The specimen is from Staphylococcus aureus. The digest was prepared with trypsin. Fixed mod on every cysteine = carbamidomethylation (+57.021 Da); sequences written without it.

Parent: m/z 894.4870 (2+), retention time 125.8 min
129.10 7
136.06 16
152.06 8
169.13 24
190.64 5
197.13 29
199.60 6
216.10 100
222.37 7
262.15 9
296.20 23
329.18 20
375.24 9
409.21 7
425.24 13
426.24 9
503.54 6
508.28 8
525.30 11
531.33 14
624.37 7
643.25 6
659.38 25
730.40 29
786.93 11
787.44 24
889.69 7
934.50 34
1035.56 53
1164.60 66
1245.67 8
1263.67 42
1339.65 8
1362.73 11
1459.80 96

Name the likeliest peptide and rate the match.
TNLPVVETFQGAGVISR - very high

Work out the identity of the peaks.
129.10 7 ?
136.06 16 ?
152.06 8 ?
169.13 24 internal PV-CO
190.64 5 ?
197.13 29 internal PV
199.60 6 ?
216.10 100 b2
222.37 7 ?
262.15 9 y2
296.20 23 internal PVV
329.18 20 b3
375.24 9 y3
409.21 7 b4-NH3
425.24 13 internal PVVE
426.24 9 b4
503.54 6 ?
508.28 8 b5-NH3
525.30 11 b5
531.33 14 y5
624.37 7 b6
643.25 6 ?
659.38 25 y7
730.40 29 y14++
786.93 11 ?
787.44 24 y8
889.69 7 ?
934.50 34 y9
1035.56 53 y10
1164.60 66 y11
1245.67 8 ?
1263.67 42 y12
1339.65 8 ?
1362.73 11 y13
1459.80 96 y14

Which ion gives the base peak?
Ion b2 is the peak at m/z 216.10: the first 2 residues (TN), charge 1+.

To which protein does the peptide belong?
Acetolactate synthase AlsS (alsS, A0A641A735), residues 229 to 245; the same sequence is also encoded elsewhere (other genes: 3).